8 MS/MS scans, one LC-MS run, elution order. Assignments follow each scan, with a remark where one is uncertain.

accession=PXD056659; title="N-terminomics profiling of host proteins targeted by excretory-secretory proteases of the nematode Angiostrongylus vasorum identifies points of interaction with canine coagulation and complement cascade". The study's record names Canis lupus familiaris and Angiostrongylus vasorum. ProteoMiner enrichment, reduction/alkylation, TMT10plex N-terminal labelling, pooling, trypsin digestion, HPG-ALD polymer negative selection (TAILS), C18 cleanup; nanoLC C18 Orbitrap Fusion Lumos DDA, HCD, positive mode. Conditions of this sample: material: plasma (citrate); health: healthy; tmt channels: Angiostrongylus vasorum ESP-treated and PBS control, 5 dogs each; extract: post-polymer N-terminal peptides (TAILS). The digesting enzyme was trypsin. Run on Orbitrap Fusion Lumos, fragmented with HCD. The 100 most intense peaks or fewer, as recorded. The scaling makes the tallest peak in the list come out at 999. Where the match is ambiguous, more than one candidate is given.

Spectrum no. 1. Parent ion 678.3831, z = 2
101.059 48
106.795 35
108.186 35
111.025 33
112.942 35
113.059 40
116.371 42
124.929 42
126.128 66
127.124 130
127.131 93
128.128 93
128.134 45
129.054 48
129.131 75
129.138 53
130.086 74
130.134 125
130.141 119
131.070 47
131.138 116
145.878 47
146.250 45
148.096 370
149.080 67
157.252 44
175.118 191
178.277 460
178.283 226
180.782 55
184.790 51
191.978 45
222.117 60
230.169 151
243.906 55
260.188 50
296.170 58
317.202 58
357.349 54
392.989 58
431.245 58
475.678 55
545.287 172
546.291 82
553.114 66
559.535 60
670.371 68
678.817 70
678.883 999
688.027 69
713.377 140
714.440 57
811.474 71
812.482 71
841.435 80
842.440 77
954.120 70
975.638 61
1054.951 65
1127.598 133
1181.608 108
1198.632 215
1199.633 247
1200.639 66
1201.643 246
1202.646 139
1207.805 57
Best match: [+229.1629]-SNNPAQVQLR [99%]
Share of listed intensity explained: 29% | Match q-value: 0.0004 | Cleavage: one end was not made by the enzyme
Interpreted peaks: 126.128: reporter; 127.124: reporter; 127.131: reporter; 128.128: reporter; 128.134: reporter; 129.131: reporter; 129.138: reporter; 130.134: reporter; 130.141: reporter; 131.138: reporter; 175.118: y1; 230.169: cleaved tag; 317.202: b1; 431.245: b2; 545.287: b3; 546.291: b3+i; 713.377: b5; 811.474: y7; 812.482: y7+i; 841.435: b6; 842.440: b6+i

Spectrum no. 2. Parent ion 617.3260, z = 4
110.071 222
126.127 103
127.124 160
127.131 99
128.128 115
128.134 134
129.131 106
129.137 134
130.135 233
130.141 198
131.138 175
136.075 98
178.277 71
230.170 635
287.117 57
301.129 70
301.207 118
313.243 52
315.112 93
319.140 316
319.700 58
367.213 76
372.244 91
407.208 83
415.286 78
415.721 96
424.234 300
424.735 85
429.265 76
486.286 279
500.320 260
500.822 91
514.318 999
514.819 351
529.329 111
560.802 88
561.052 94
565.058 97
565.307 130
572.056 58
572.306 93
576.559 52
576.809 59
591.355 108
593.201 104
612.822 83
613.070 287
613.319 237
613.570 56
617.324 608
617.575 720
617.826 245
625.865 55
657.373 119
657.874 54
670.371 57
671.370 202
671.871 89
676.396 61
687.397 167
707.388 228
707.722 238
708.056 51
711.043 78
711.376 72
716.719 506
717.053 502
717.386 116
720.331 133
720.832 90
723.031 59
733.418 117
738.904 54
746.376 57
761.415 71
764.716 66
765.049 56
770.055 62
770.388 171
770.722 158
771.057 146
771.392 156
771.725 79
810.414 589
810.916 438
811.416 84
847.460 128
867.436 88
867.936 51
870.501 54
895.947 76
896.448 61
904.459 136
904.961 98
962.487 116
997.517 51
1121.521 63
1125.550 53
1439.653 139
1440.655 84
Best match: no peptide assigned

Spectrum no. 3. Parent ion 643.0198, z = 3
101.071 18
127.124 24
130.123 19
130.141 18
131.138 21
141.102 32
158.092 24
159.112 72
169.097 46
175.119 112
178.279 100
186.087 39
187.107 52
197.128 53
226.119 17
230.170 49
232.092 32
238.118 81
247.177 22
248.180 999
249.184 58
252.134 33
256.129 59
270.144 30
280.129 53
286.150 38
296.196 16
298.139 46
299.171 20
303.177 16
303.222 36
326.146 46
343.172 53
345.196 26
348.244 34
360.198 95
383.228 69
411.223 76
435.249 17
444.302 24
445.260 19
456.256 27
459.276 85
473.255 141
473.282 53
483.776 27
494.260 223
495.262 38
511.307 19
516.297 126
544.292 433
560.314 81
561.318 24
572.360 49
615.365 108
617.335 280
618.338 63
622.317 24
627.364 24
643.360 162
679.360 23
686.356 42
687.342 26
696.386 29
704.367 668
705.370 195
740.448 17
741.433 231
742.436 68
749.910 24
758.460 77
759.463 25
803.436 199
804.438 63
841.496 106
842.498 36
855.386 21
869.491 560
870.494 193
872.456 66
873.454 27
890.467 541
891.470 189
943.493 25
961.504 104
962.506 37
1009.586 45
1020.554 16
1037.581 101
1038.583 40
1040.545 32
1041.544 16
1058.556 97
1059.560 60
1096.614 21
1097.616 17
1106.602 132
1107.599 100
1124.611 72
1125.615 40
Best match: [+229.1629]-QSVLTQ[-17.0265]PASVSGSLGQR [75%] / anything else [25%]
Interpreted peaks: 101.071: Q immonium; 127.124: reporter; 130.141: reporter; 131.138: reporter; 141.102: int(PA-CO); 158.092: y1-NH3; 159.112: int(SV-CO); 169.097: int(PA); 175.119: y1; 186.087: int(GQ); 187.107: int(SV); 230.170: cleaved tag; 232.092: int(SGS); 238.118: int(PAS-H2O); 256.129: int(PAS); 280.129: int(Q[-17.0265]PA); 286.150: y2-NH3; 299.171: int(LGQ); 303.177: y2; 343.172: y3-NH3; 360.198: y3; 445.260: b2; 456.256: y4-NH3; 473.282: y4; 560.314: y5; 561.318: y5+i; 617.335: y6; 618.338: y6+i; 686.356: y7-H2O; 687.342: y7-NH3; 704.367: y7; 705.370: y7+i; 740.448: b5-H2O; 741.433: b5-NH3; 742.436: b5-NH3+i; 758.460: b5; 759.463: b5+i; 803.436: y8; 804.438: y8+i; 841.496: a6; 842.498: a6+i; 869.491: b6; 870.494: b6+i; 872.456: y9-H2O; 873.454: y9-H2O+i; 890.467: y9; 891.470: y9+i; 943.493: y10-H2O; 961.504: y10; 962.506: y10+i; 1009.586: a8; 1020.554: b8-NH3; 1037.581: b8; 1038.583: b8+i; 1040.545: y11-H2O; 1041.544: y11-H2O+i; 1058.556: y11; 1059.560: y11+i; 1096.614: a9; 1097.616: a9+i; 1106.602: b9-H2O; 1107.599: b9-H2O+i; 1124.611: b9; 1125.615: b9+i

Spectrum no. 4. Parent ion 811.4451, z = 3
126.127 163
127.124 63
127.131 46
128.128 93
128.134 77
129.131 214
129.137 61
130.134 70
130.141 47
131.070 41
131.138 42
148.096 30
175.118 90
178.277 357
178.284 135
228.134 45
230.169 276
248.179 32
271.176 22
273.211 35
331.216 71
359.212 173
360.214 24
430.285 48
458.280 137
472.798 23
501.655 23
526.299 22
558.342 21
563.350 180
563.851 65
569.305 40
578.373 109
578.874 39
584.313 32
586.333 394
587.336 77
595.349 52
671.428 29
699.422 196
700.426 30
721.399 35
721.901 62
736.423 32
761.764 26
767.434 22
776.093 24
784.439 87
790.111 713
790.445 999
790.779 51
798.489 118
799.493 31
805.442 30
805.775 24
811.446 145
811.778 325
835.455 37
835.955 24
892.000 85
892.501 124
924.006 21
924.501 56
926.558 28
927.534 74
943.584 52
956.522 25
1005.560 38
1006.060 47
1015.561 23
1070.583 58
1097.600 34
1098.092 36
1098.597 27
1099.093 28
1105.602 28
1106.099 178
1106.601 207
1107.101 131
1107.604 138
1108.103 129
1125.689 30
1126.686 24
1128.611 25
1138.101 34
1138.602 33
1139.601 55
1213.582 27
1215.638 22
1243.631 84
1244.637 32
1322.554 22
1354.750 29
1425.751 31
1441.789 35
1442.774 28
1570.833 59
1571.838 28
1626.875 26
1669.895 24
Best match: [+229.1629]-EVQM[+15.9949]VESGGDLVK[+229.1629]PGGSLR [75%] / anything else [25%]
Interpreted peaks: 126.127: reporter; 127.124: reporter; 127.131: reporter; 128.128: reporter; 128.134: reporter; 129.131: reporter; 129.137: reporter; 130.134: reporter; 130.141: reporter; 131.138: reporter; 175.118: y1; 230.169: cleaved tag; 271.176: y2-NH3; 331.216: a1; 359.212: b1; 360.214: b1+i; 430.285: a2; 458.280: b2; 558.342: a3; 578.373: y9²⁺; 578.874: y9²⁺+i; 586.333: b3; 587.336: b3+i; 736.423: y13²⁺; 790.111: precursor-CH4SO³⁺; 790.445: precursor-CH4SO³⁺+i; 790.779: precursor-CH4SO³⁺+2i; 805.442: precursor-H2O³⁺; 805.775: precursor-H2O³⁺+i; 811.446: precursor³⁺; 811.778: precursor³⁺+i; 924.006: b13²⁺; 926.558: y7-NH3; 943.584: y7; 1213.582: b10-CH4SO

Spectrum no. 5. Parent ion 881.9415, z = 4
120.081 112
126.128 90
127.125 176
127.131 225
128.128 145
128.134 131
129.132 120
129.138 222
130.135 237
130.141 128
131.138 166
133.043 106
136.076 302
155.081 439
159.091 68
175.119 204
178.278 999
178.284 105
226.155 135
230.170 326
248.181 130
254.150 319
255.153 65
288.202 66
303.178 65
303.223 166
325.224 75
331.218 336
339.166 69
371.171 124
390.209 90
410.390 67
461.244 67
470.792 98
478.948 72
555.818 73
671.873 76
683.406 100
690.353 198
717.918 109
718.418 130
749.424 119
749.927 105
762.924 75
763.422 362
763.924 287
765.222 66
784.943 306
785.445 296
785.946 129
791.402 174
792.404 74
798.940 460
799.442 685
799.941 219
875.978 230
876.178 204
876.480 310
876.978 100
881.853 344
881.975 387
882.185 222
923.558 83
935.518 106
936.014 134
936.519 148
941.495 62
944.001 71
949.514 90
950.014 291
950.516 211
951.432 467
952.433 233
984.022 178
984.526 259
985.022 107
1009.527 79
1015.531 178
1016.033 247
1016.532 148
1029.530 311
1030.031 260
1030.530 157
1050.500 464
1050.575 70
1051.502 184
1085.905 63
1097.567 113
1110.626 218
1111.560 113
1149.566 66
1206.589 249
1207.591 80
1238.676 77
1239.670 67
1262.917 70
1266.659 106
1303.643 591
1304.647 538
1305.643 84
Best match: [+229.1629]-TPGLSVRPLSQC[+57.0215]APGFC[+57.0215]YPGVVC[+57.0215]TQTASGAR as its M+1 isotope [99%]
Share of listed intensity explained: 60% | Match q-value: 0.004
Interpreted peaks: 120.081: F immonium; 126.128: reporter; 127.125: reporter; 127.131: reporter; 128.128: reporter; 128.134: reporter; 129.132: reporter; 129.138: reporter; 130.135: reporter; 130.141: reporter; 131.138: reporter; 133.043: C(cam) immonium; 136.076: Y immonium; 175.119: y1; 230.170: cleaved tag; 254.150: int(PGV); 255.153: int(PGV)+i; 303.178: y3; 303.223: a1; 331.218: b1; 390.209: y4; 461.244: y5; 470.792: b7²⁺; 683.406: b11²⁺; 690.353: y7; 763.422: b12²⁺; 763.924: b12²⁺+i; 791.402: y8; 792.404: y8+i; 798.940: b13²⁺; 799.442: b13²⁺+i; 799.941: b13²⁺+2i; 875.978: b15²⁺; 876.480: b15²⁺+i; 876.978: b15²⁺+2i; 923.558: b7-NH3; 949.514: b16²⁺; 950.014: b16²⁺+i; 950.516: b16²⁺+2i; 951.432: y9; 952.433: y9+i; 1029.530: b17²⁺; 1030.031: b17²⁺+i; 1030.530: b17²⁺+2i; 1050.500: y10; 1051.502: y10+i; 1149.566: y11; 1206.589: y12; 1207.591: y12+i; 1303.643: y13; 1304.647: y13+i; 1305.643: y13+2i

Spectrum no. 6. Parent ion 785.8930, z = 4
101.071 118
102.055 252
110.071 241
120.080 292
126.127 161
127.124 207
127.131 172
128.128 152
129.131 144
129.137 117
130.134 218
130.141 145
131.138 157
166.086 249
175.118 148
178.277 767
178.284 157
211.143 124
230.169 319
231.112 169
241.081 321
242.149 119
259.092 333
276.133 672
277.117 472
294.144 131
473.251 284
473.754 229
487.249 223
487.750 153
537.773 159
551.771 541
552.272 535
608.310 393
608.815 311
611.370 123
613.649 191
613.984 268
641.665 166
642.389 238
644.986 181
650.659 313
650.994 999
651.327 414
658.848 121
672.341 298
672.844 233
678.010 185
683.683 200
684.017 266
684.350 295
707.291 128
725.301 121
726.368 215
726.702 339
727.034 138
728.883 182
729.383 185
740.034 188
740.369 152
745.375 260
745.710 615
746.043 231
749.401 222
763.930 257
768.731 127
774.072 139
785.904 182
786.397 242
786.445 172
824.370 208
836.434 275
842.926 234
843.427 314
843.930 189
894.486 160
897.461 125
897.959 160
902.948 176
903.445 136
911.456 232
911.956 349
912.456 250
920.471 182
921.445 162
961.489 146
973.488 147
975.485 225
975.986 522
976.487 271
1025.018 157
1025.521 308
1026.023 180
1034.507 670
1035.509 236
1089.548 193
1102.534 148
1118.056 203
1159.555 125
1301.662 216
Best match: [+229.1629]-SGFK[+100.0160]SHELQLNNHQVQGLEEELQF [90%]
Share of listed intensity explained: 55% | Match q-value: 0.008 | Cleavage: one end was not made by the enzyme
Interpreted peaks: 101.071: Q immonium; 102.055: E immonium; 110.071: H immonium; 120.080: F immonium; 126.127: reporter; 127.124: reporter; 127.131: reporter; 128.128: reporter; 129.131: reporter; 129.137: reporter; 130.134: reporter; 130.141: reporter; 131.138: reporter; 166.086: y1; 230.169: cleaved tag; 276.133: y2-H2O; 277.117: y2-NH3; 294.144: y2; 487.249: b6²⁺; 487.750: b6²⁺+i; 551.771: b7²⁺; 552.272: b7²⁺+i; 608.310: b8²⁺; 608.815: b8²⁺+i; 650.659: b14³⁺; 672.341: b9²⁺; 672.844: b9²⁺+i; 683.683: b15³⁺; 684.017: b15³⁺+i; 684.350: b15³⁺+2i; 726.368: b16³⁺; 726.702: b16³⁺+i; 727.034: b16³⁺+2i; 728.883: b10²⁺; 729.383: b10²⁺+i; 745.375: b17³⁺; 745.710: b17³⁺+i; 746.043: b17³⁺+2i; 749.401: b4; 836.434: b5; 842.926: b12²⁺; 843.427: b12²⁺+i; 843.930: b12²⁺+2i; 902.948: b13-NH3²⁺; 903.445: b13-NH3²⁺+i; 911.456: b13²⁺; 911.956: b13²⁺+i; 912.456: b13²⁺+2i; 973.488: b6; 975.485: b14²⁺; 1025.018: b15²⁺; 1025.521: b15²⁺+i; 1026.023: b15²⁺+2i; 1102.534: b7

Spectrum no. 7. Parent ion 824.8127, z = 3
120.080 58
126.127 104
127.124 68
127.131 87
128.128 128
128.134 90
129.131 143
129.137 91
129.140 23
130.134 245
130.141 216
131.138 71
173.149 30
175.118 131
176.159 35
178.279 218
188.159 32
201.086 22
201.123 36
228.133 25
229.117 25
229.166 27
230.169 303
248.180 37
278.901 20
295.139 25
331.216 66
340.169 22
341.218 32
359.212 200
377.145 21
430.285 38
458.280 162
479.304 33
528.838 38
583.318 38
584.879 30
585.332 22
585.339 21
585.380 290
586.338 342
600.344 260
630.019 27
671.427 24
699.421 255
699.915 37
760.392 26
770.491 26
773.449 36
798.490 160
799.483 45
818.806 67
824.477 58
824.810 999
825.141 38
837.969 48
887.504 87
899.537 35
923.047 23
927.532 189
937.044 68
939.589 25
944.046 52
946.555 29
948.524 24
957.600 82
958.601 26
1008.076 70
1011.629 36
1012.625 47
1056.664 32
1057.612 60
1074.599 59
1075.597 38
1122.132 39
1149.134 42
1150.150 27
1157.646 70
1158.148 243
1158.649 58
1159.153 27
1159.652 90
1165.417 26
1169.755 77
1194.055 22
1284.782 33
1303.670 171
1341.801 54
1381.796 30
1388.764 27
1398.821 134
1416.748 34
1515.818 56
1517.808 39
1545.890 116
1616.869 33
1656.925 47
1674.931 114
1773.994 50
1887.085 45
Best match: [+229.1629]-EVQLVEFGGDLVK[+229.1629]PAGSLR [75%] / anything else [25%]
Interpreted peaks: 120.080: F immonium; 126.127: reporter; 127.124: reporter; 127.131: reporter; 128.128: reporter; 128.134: reporter; 129.131: reporter; 129.137: reporter; 129.140: reporter; 130.134: reporter; 130.141: reporter; 131.138: reporter; 175.118: y1; 201.123: int(SL); 228.133: int(VQ); 229.117: int(VE); 230.169: cleaved tag; 331.216: a1; 341.218: int(VQL); 359.212: b1; 377.145: int(FGGD); 430.285: a2; 458.280: b2; 479.304: y7²⁺; 528.838: y8²⁺; 583.318: y6-NH3; 585.380: y9²⁺; 586.338: b3; 600.344: y6; 671.427: a4; 699.421: b4; 770.491: a5; 773.449: y13²⁺; 798.490: b5; 818.806: precursor-H2O³⁺; 824.810: precursor³⁺; 825.141: precursor³⁺+i; 837.969: y14²⁺; 887.504: y15²⁺; 899.537: a6; 927.532: b6; 937.044: b13²⁺; 939.589: y7-H2O; 944.046: y16²⁺; 957.600: y7; 958.601: y7+i; 1008.076: y17²⁺; 1056.664: y8; 1057.612: y18²⁺; 1074.599: b7; 1075.597: b7+i; 1169.755: y9; 1284.782: y10; 1303.670: b10; 1341.801: y11; 1381.796: y12-NH3; 1388.764: a11; 1398.821: y12; 1416.748: b11; 1515.818: b12; 1545.890: y13; 1656.925: y14-H2O; 1674.931: y14; 1773.994: y15; 1887.085: y16

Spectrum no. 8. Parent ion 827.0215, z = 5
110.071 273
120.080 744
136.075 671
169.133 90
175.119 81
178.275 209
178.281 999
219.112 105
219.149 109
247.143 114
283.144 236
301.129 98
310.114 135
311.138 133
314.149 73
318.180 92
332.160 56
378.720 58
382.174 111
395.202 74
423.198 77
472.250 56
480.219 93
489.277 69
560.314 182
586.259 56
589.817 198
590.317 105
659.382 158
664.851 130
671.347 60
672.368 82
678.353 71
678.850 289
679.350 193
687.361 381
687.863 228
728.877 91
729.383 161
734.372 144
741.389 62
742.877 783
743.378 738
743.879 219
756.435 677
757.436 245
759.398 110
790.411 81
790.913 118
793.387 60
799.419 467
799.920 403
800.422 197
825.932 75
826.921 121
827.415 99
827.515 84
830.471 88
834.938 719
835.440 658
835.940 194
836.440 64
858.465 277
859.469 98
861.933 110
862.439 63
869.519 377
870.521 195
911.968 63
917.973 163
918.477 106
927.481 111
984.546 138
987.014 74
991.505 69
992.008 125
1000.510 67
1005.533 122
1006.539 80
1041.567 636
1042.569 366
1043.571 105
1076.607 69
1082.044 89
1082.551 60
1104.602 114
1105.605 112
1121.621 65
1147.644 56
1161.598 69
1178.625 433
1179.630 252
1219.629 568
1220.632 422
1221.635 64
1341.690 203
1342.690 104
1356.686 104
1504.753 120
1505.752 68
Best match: RDLTSVSVFVDHQLAPSFYFVAFYYHGDIPVANSLR [99%]
Share of listed intensity explained: 83% | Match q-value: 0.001
Interpreted peaks: 110.071: H immonium; 120.080: F immonium; 136.075: Y immonium; 175.119: y1; 219.112: int(AF); 219.149: int(VF-CO); 247.143: int(VF); 283.144: int(FY-CO); 301.129: int(YH); 310.114: int(HGD); 311.138: int(FY); 314.149: int(PSF-H2O); 318.180: int(FVA); 332.160: int(PSF); 378.720: y7²⁺; 382.174: int(AFY); 423.198: int(HGDI); 472.250: y4-NH3; 480.219: int(VDHQ); 489.277: y4; 560.314: y5; 589.817: y11²⁺; 590.317: y11²⁺+i; 659.382: y6; 671.347: y12²⁺; 672.368: b6; 678.850: b12²⁺; 679.350: b12²⁺+i; 741.389: b7-H2O; 742.877: b13²⁺; 743.378: b13²⁺+i; 743.879: b13²⁺+2i; 756.435: y7; 757.436: y7+i; 759.398: b7; 790.411: b14-H2O²⁺; 790.913: b14-NH3²⁺; 799.419: b14²⁺; 799.920: b14²⁺+i; 800.422: b14²⁺+2i; 830.471: a8; 834.938: b15²⁺; 835.440: b15²⁺+i; 835.940: b15²⁺+2i; 836.440: b15²⁺+3i; 858.465: b8; 859.469: b8+i; 861.933: y15²⁺; 862.439: y15²⁺+i; 869.519: y8; 870.521: y8+i; 917.973: b17-H2O²⁺; 918.477: b17-H2O²⁺+i; 984.546: y9; 991.505: b18-H2O²⁺; 992.008: b18-NH3²⁺; 1000.510: b18²⁺; 1005.533: b9; 1006.539: b9+i; 1041.567: y10; 1042.569: y10+i; 1043.571: y10+2i; 1076.607: a10; 1082.044: b19²⁺; 1082.551: b19²⁺+i; 1104.602: b10; 1105.605: b10+i; 1161.598: y11-NH3; 1178.625: y11; 1179.630: y11+i; 1219.629: b11; 1220.632: b11+i; 1221.635: b11+2i; 1341.690: y12; 1342.690: y12+i; 1356.686: b12; 1504.753: y13; 1505.752: y13+i